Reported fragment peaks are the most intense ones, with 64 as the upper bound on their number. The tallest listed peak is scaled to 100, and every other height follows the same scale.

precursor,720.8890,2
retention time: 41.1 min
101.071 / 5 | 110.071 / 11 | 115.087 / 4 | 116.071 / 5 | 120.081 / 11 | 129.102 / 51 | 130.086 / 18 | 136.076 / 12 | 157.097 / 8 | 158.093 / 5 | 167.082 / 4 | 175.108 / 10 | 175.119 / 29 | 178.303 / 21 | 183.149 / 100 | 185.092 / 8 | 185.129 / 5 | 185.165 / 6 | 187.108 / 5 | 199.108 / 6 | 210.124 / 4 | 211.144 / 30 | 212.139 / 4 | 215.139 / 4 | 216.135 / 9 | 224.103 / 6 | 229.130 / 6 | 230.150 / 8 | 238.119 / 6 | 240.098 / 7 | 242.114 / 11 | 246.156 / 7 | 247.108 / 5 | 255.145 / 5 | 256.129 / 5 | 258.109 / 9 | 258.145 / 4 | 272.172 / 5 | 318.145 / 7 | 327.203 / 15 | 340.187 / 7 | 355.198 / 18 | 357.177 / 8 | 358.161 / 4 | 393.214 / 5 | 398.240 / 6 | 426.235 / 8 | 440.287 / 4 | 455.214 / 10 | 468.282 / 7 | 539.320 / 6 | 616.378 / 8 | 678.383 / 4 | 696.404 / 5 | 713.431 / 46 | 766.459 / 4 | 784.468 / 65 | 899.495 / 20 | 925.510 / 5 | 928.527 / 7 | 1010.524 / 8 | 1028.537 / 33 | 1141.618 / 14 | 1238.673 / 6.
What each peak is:
mz,ion
175.119,y1
246.156,y2
616.378,y6
713.431,y7
784.468,y8
899.495,y9
1028.537,y10
1141.618,y11
1238.673,y12
158.093,y1-NH3
229.130,y2-NH3
696.404,y7-NH3
766.459,y8-H2O
1010.524,y10-H2O
185.092,b2-H2O
175.108,a2
224.103,int PSG-H2O
238.119,int APS-H2O
242.114,int PSG
256.129,int APS
258.145,int SGL
340.187,int PIE
355.198,int PSGL
358.161,int IED
455.214,int PIED
468.282,int PSGLI
539.320,int PSGLIA
Proposed peptides: {"TTPIEDAPSGLIAR": 0.99}
Modified residues: none; Precursor mass error: +1.0 ppm; Matched intensity: 45%; Protein: Rho GDP-dissociation inhibitor 3 (O3P69_002348, A0AAW0V6U8); Residues: 180-193; Protein's organism: Scylla paramamosain; Specificity: one end was not made by the enzyme; Order taken from the database: S9-I12

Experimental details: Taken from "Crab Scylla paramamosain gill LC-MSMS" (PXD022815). The analysed material came from Scylla paramamosain. The digesting enzyme was trypsin. Peptides were fragmented with HCD and the spectra were recorded on Orbitrap Fusion Lumos.